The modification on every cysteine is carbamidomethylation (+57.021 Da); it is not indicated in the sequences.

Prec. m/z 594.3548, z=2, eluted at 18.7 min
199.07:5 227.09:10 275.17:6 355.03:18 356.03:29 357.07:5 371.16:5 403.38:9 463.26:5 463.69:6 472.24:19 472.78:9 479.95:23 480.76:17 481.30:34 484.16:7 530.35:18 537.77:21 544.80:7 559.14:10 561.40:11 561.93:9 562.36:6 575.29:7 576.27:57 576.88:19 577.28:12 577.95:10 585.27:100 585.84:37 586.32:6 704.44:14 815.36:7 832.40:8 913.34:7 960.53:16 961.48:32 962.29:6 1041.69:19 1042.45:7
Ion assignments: y2 +KK (275.17); y3 +K (403.38); y6 +TAE (704.44); y7 +Q (832.40); y8 +E (961.48); y8++ (481.30); y9++ +I (537.77); b2 +LI (227.09); b3 +E (356.03); b4 +Q (484.16); b8 (913.34); b9 +K (1041.69); y7-NH3 (815.36); y8-H2O++ (472.24); a2 (199.07); b3 isotope (357.07); y8 isotope (962.29)
Rank 1: LIEQTAEKKK [high, 99%]
Precursor error: +2.4 ppm | Share of listed intensity explained: 36% | Bonds covered: 7 of 9 | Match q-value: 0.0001 | Protein match: Protein FREE1 (FREE1, Q9ASS2) | Organism: Arabidopsis thaliana | Stretches of unproven order: T5-E7

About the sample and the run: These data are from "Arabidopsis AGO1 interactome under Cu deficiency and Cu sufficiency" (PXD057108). The sample was obtained from Arabidopsis thaliana. The study searches for proteins interacting with ARGONAUTE 1 (AGO1) in Arabidopsis seedlings grown under copper deficiency or copper sufficiency. Twin-Strep-tagged AGO1 complexes from independent transgenic lines were affinity purified and identified by tandem MS, with a TST-GFP line as a control for nonspecific binding. Seedlings grown 12 days on Cu-sufficient or Cu-deficient plates; TST-AGO1 complexes purified on Strep-Tactin XT; short SDS-PAGE, in-gel trypsin digestion, C18 desalting; nanoLC C18 60 min gradient, Orbitrap Fusion positive DDA Top50 with CID ion-trap MS/MS. Sample details: strain: Col-0; material: seedlings; time: 12 days growth; extract: Strep-Tactin affinity purification of TST-AGO1 complexes. Digestion of the proteins employed trypsin. Mass spectrometer Orbitrap Fusion, fragmentation CID. Expect fragment mass errors of up to 0.5 m/z.